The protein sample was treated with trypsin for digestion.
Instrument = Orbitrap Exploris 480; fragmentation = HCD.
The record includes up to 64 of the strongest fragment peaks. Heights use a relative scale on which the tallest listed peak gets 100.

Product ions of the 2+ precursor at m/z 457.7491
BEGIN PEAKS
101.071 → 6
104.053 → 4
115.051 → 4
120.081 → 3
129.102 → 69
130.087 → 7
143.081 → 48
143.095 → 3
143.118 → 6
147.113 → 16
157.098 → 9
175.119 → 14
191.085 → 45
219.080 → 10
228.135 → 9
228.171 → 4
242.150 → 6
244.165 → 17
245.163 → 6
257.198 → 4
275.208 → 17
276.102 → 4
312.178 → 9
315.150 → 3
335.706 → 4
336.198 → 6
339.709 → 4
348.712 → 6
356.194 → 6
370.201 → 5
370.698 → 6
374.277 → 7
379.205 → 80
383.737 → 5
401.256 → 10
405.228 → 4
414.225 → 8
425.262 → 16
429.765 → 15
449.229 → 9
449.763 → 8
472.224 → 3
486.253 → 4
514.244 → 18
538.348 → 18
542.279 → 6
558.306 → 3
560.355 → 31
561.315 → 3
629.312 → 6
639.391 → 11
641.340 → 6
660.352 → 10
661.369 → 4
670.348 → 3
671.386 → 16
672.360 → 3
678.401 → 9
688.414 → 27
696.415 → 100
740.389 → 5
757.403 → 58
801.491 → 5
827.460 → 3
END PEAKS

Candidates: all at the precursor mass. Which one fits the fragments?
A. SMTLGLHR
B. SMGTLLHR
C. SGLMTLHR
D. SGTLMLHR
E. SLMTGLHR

Answer: B

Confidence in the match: almost certain
Assigned peaks:
mz,ion
175.119,y1
312.178,y2
425.262,y3
538.348,y4
639.391,y5
696.415,y6
348.712,y6²⁺
827.460,y7
414.225,y7²⁺
219.080,b2
276.102,b3
740.389,b7
370.698,b7²⁺
678.401,y6-H2O
339.709,y6-H2O²⁺
405.228,y7-H2O²⁺
472.224,b5-H2O
191.085,a2
449.229,parent-NH3²⁺
104.053,imm(M)
Probable second peptide in the scan: GGLQWVKK (2+), giving b2 115.051, y1 147.113, b3 228.135, y2 275.208, b4 356.194, y3 374.277, y4 560.355, b6 641.340, y5 688.414